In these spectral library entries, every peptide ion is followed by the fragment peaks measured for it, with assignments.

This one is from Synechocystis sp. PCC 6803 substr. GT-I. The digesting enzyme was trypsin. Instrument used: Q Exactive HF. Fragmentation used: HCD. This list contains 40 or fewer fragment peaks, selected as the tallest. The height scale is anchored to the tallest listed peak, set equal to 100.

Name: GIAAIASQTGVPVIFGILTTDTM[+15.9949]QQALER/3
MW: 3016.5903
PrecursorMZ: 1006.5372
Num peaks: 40
242.150 21 b3+
310.213 15 internal-PVI
313.187 37 b4+
318.181 10 internal-IFG
384.224 16
417.246 16 y3+
426.271 14 b5+
488.283 19 y4+
497.308 11 b6+
514.302 14 internal-PVIFG
522.239 11
627.387 12 internal-PVIFGI
635.322 11
741.340 13
744.398 13 y6+
757.403 12
821.403 12
911.445 12
928.484 11 y8-CH4SO+
951.527 12 b11-H2O+
969.535 31 b11+
992.484 21 y8+
1000.625 20
1001.277 19
1001.399 13
1001.626 37
1001.867 15
1043.511 12 y9-CH4SO+
1107.511 29 y9+
1144.562 15 y10-CH4SO+
1165.660 12 b13+
1192.622 100
1208.558 39 y10+
1245.608 27 y11-CH4SO+
1309.606 62 y11+
1358.692 14 y12-CH4SO+
1378.701 37
1422.691 32 y12+
1491.784 12
1592.799 14 y14+
Estimated confidence: near certain, 99%